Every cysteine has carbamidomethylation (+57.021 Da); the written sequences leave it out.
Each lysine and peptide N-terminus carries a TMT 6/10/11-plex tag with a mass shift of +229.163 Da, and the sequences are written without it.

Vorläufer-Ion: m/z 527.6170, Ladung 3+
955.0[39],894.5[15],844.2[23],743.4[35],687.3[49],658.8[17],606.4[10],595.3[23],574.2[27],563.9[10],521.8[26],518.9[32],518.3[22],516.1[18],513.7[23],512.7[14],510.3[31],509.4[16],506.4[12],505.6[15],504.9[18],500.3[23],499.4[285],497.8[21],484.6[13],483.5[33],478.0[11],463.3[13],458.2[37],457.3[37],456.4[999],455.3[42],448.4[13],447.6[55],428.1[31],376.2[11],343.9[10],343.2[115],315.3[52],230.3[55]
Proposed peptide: CLALPAMHWPR
Certainty: 0.90
Mods: only the fixed ones; Formula: C69[13C]4H114N19[15N]O15S2; Precursor mass error: -1.7 ppm; Protein: Genetic suppressor element 1 (GSE1, Q14687); Location: 1199-1209
Annotation:
- y7 2+, 447.6
- parent-H2O 3+, 521.8
- b3, 574.2
- y4, 595.3
- b4, 687.3

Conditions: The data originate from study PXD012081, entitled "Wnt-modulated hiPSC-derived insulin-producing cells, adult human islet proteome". The sample under study is from Homo sapiens. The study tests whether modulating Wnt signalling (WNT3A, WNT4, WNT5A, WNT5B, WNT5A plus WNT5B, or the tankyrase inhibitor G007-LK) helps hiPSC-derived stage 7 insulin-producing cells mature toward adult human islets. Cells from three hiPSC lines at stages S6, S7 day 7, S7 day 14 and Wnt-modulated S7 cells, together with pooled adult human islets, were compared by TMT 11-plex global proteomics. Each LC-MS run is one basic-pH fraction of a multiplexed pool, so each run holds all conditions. Sample conditions: run type: fraction series; material: hiPSC-derived pancreatic endocrine cells and adult pancreatic islets (mixed in TMT pool); extract: basic pH reversed-phase peptide fraction. Protein cleavage by trypsin. Fragmentation was carried out by CID, with Orbitrap Fusion as the instrument. Low-resolution MS/MS; allow 0.5 m/z on fragment masses.